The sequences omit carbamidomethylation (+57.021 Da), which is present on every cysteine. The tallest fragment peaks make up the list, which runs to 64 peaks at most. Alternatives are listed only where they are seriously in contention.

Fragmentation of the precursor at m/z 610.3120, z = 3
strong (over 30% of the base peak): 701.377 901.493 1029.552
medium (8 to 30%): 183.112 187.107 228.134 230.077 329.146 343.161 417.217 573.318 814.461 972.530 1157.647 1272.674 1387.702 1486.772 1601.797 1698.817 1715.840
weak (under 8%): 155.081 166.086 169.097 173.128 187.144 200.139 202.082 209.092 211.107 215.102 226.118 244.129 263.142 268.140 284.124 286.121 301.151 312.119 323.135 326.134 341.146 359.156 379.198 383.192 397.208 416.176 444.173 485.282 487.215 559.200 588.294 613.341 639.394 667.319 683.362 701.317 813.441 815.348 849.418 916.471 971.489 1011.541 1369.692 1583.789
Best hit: INDVDDKGASIQRPGML - 0.99
Modified residues: none
Chemical formula: C76H129N23O27S
Error: -0.4 ppm
Backbone bonds with an ion: 15 of 16
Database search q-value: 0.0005
From protein: Cytochrome c domain-containing protein (cyc-1, Q18853)
Residues: 107-123
Species: Caenorhabditis elegans
Measured neutral mass: 1827.914 Da
What each peak is: internal-PG 155.081, internal-DV-CO 187.107, a2 200.139, internal-ND-CO 202.082, b2-NH3 211.107, internal-DV 215.102, b2 228.134, internal-ND 230.077, internal-DK 244.129, y2 263.142, internal-PGM 286.121, internal-DKG 301.151, b3-NH3 326.134, internal-NDV 329.146, b3 343.161, internal-DDK 359.156, internal-DDKG 416.176, y4 417.217, internal-NDVD 444.173, internal-SIQR 485.282, y5 573.318, y6 701.377, y7 814.461, b16++ 849.418, y8 901.493, y9 972.530, y10-H2O 1011.541, y10 1029.552, y11 1157.647, y12 1272.674, y13-H2O 1369.692, y13 1387.702, y14 1486.772, y15-H2O 1583.789, y15 1601.797, y16-NH3 1698.817, y16 1715.840

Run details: Origin (species): Caenorhabditis elegans. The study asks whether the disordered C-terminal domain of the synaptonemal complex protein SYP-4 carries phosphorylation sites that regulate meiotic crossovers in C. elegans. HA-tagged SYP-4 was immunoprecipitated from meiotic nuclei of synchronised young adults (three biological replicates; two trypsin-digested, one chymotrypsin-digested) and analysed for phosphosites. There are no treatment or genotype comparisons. The sample: strain: syp-4::ha(ie29); gfp::cosa-1(meIs8); genotype: HA-tagged SYP-4, GFP-tagged COSA-1; material: meiotic nuclei from germline; time: young adult (48 hours after L1); medium: peptone-enriched nematode growth medium with E. coli OP50; treatment: bait: anti-HA antibody (SYP-4::HA); extract: anti-HA immunoprecipitation, in-gel digestion. Digestion: chymotrypsin.